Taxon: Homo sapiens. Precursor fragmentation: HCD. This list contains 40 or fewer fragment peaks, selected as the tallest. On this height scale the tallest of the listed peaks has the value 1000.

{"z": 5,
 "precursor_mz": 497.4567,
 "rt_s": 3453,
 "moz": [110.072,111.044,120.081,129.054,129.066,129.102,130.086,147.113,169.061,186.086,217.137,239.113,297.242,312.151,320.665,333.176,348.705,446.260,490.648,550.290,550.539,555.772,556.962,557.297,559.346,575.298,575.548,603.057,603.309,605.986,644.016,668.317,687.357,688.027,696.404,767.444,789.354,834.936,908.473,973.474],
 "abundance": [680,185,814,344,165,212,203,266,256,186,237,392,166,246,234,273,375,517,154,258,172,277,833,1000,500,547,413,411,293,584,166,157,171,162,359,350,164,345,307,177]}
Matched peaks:
y1 +K: 147.113
y3 +GE: 333.176
y4 +L: 446.260
y5 +L: 559.346
y6 +H: 696.404
y6^2+: 348.705
y7 +A: 767.444
y15^2+: 834.936
y15^3+: 556.962
y16^2+ +F: 908.473
y16^3+: 605.986
y18^3+ +ML: 687.357
b2 +GQ: 186.086
b6: 668.317
y1-18: 129.102
y1-17: 130.086
b2-17: 169.061
int. TH: 239.113
immonium H: 110.072
immonium F: 120.081
y15^3+ iso1: 557.297
Best hit: GQTHMLFGSDRMELLAHLLGEK (confidence 90%)
Mods: none
Molecular formula: C108H175N31O32S2
Monoisotopic mass: 2482.2461 Da
Precursor mass error: +0.4 ppm
Share of listed intensity explained: 65%
Cleavages seen: 10 of 21
Neutral mass: 2482.247 Da